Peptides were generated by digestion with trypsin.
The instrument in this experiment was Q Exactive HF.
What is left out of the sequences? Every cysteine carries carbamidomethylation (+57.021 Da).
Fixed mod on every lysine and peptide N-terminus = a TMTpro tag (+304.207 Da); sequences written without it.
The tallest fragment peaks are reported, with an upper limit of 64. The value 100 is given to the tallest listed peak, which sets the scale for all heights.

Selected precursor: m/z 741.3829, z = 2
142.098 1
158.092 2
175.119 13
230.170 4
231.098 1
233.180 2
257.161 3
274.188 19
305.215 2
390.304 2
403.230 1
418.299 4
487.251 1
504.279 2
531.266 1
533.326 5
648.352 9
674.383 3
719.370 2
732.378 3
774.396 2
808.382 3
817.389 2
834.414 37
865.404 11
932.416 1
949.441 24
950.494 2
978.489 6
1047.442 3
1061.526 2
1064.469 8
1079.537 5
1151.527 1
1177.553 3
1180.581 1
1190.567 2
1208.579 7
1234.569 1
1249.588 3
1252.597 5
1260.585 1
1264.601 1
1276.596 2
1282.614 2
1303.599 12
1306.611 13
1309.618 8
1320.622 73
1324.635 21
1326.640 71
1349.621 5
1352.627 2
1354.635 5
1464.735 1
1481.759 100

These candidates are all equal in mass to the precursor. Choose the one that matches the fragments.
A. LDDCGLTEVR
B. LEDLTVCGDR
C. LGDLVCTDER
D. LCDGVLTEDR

Select A (LDDCGLTEVR). b and y ions matched to peaks: 16 for A, 3 for B, 3 for C and 4 for D.

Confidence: 0.99
Peak assignments: 175.119 y_1; 274.188 y_2; 403.230 y_3; 504.279 y_4; 674.383 y_6; 834.414 y_7; 949.441 y_8; 1064.469 y_9; 418.299 b_1; 533.326 b_2; 648.352 b_3; 808.382 b_4; 865.404 b_5; 978.489 b_6; 1079.537 b_7; 1208.579 b_8; 158.092 y_1-NH3; 257.161 y_2-NH3; 487.251 y_4-NH3; 817.389 y_7-NH3; 932.416 y_8-NH3; 1047.442 y_9-NH3; 1061.526 b_7-H2O; 1190.567 b_8-H2O; 390.304 a_1; 950.494 a_6; 1180.581 a_8; 732.378 precursor-H2O(2+); 1481.759 precursor; 305.215 whole tag